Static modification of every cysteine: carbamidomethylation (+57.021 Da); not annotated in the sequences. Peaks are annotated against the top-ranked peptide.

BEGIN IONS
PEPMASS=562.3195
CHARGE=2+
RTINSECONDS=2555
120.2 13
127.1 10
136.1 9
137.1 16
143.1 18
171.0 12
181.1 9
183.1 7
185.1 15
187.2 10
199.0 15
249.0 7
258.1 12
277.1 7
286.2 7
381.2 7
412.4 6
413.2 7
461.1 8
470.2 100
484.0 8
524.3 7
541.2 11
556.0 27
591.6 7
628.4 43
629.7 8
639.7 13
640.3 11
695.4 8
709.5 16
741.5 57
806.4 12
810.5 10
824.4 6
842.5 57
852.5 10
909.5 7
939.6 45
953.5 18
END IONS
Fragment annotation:
| m/z | ion |
|---|---|
| 185.1 | y1+ or b2+ |
| 413.2 | y3+ |
| 470.2 | y8++ |
| 524.3 | y4-NH3+ |
| 541.2 | y4+ |
| 628.4 | y5+ |
| 741.5 | y6+ |
| 806.4 | b8-H2O+ |
| 842.5 | y7+ |
| 939.6 | y8+ |
Likeliest peptide: LAPTLSQLDR(+10.01)
Conf.: 0.99
PTMs: a heavy SILAC label on R10 | Formula: C42[13C]6H84N10[15N]4O16 | Error: -2.5 ppm | Backbone bonds with an ion: 6 of 9 | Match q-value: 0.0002 | Protein match: Activating signal cointegrator 1 complex subunit 2 (ASCC2, Q9H1I8) | Location: 510-519 | Taxon: Homo sapiens | Precursor neutral mass: 1122.624 Da | Residues whose order the peaks leave open: L1-A2, L8-R10

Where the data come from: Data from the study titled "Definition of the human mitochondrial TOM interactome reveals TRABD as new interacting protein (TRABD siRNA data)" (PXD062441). Derived from Homo sapiens. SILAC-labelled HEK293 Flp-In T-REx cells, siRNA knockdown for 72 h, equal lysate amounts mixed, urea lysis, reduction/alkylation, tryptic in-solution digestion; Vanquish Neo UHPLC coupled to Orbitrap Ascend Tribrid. Experimental condition: strain: HEK293 Flp-In T-REx; material: whole cell lysate; medium: SILAC DMEM high glucose with 10% dialyzed FBS; time: 72 h after siRNA transfection; silac mix: TRABD siRNA versus non-targeting siRNA. Enzyme used for proteolysis: trypsin. The instrument in this experiment was Orbitrap Ascend; ions were fragmented by HCD. Fragment tolerance: 0.5 m/z.